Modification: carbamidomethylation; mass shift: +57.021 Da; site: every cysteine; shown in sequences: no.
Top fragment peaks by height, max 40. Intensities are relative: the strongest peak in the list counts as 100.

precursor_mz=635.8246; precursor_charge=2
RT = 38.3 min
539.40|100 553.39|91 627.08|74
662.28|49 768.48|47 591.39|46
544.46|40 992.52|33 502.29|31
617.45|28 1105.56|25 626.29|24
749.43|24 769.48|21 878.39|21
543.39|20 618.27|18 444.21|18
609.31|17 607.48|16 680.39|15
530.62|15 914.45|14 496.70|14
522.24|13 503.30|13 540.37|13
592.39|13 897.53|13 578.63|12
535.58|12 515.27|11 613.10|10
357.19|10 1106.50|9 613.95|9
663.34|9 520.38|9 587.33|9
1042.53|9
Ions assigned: 357.19 = b3, 502.29 = b4-H2O, 520.38 = b4, 522.24 = y4, 553.39 = b10++, 591.39 = b5, 592.39 = b5 M+1, 609.31 = y5, 627.08 = parent-H2O++, 662.28 = b6, 680.39 = y6, 749.43 = b7, 878.39 = b8, 914.45 = y8, 992.52 = b9, 1042.53 = y9, 1105.56 = b10, 1106.50 = b10 M+1
Putative peptide: LDKYAASENIF [99%]
Mods: none
Calculated mass: 1269.6241 Da
Error: +8.3 ppm
Backbone bonds with an ion: 9 of 10
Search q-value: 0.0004
Precursor neutral mass: 1269.635 Da
Termini: one end was not made by the enzyme

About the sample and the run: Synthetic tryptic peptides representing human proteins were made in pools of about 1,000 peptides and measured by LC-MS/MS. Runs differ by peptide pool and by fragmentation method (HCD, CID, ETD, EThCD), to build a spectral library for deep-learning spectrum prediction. Conditions of this sample: run type: standard; material: synthetic tryptic peptide pool. Recorded with CID fragmentation (instrument: Orbitrap Fusion ETD). Fragment masses are of low resolution, good to about 0.5 m/z. The sample consists of synthetic peptides.